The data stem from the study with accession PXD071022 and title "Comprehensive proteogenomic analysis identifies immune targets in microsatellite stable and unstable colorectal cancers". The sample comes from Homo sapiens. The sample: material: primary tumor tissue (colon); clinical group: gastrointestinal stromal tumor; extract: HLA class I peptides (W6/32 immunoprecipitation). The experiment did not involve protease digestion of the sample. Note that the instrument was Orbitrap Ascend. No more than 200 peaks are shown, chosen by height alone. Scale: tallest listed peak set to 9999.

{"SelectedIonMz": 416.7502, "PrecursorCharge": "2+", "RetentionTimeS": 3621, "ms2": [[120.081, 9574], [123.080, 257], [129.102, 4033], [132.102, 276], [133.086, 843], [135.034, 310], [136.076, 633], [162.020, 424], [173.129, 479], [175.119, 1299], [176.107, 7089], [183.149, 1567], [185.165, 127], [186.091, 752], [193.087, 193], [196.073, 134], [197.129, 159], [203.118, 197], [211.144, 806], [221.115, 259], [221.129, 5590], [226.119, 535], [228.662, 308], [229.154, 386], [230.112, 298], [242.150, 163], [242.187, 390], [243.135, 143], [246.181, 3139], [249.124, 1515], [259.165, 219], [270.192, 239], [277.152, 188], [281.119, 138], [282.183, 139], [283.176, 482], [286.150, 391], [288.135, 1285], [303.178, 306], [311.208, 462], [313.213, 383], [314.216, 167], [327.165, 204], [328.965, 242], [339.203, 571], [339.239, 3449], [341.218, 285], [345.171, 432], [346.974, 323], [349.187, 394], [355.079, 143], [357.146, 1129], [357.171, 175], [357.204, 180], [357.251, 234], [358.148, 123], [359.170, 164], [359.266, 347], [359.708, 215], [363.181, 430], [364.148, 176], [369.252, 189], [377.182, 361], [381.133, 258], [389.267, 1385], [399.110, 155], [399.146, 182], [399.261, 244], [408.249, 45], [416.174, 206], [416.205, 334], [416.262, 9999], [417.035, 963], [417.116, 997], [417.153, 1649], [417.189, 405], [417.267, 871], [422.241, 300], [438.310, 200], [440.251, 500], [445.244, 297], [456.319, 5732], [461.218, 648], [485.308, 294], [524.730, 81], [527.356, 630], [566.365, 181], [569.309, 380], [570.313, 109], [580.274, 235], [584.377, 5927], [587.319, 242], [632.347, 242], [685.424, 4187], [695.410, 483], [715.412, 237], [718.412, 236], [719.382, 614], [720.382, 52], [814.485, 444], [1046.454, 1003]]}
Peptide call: FTGAPLKV
Assignment confidence: 99%
Mods: none | Theoretical neutral mass: 831.4854 Da | Precursor mass error: +0.5 ppm | Intensity explained: 50% | Protein: Metaxin-1 (MTX1, Q13505) | Residues: 181-188 | Taxon: Homo sapiens | Observed mass: 831.486 Da
Peak assignments: 120.081 is imm F | 183.149 is PL-CO internal | 211.144 is PL internal | 221.129 is a2 | 226.119 is GAP internal | 228.662 is y4^2+ | 229.154 is y2-NH3 | 230.112 is TGA internal | 242.187 is LK internal | 246.181 is y2 | 249.124 is b2 | 282.183 is APL internal | 288.135 is b3-H2O | 327.165 is TGAP internal | 339.203 is GAPL internal | 339.239 is PLK internal | 349.187 is a4 | 359.170 is b4-H2O | 359.266 is y3 | 377.182 is b4 | 438.310 is y4-H2O | 456.319 is y4 | 527.356 is y5 | 569.309 is b6-H2O | 570.313 is b6-H2O M+1 | 584.377 is y6 | 587.319 is b6 | 685.424 is y7 | 715.412 is b7